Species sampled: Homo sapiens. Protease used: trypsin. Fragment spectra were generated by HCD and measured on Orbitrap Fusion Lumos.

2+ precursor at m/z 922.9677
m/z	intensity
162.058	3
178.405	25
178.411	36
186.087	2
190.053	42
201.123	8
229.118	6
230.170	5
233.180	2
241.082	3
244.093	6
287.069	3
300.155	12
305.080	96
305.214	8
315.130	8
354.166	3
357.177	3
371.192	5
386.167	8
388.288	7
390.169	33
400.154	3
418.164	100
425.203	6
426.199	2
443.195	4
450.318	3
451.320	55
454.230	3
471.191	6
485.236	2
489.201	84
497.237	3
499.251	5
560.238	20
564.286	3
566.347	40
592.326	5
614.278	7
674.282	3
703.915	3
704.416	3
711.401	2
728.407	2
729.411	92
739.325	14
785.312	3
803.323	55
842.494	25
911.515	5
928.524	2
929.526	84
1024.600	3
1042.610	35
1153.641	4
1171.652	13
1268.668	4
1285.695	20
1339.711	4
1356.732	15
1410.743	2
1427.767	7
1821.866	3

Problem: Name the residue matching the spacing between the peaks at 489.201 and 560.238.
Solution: The interval measures 71.037 and matches alanine (A), residue mass 71.037.

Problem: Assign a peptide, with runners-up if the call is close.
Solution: [Acetyl]-M[Oxidation]DLAANEISIYDK[TMTpro]
Chance of being right: 99%

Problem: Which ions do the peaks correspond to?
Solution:
162.058 a1
186.087 internal AN
190.053 b1
201.123 internal IS
229.118 internal DL
241.082 b2-64
244.093 internal NE
287.069 b2-18
300.155 internal DLA
305.080 b2
305.214 whole tag
315.130 internal ANE
354.166 b3-64
357.177 internal NEI
371.192 internal DLAA
386.167 internal AANE
390.169 a3
400.154 b3-18
418.164 b3
425.203 b4-64
451.320 y1
471.191 b4-18
489.201 b4
560.238 b5
566.347 y2
674.282 b6
711.401 y3-18
729.411 y3
739.325 b7-64
785.312 b7-18
803.323 b7
842.494 y4
911.515 y5-18
929.526 y5
1024.600 y6-18
1042.610 y6
1153.641 y7-18
1171.652 y7
1268.668 y8-17
1285.695 y8
1339.711 y9-17
1356.732 y9
1410.743 y10-17
1427.767 y10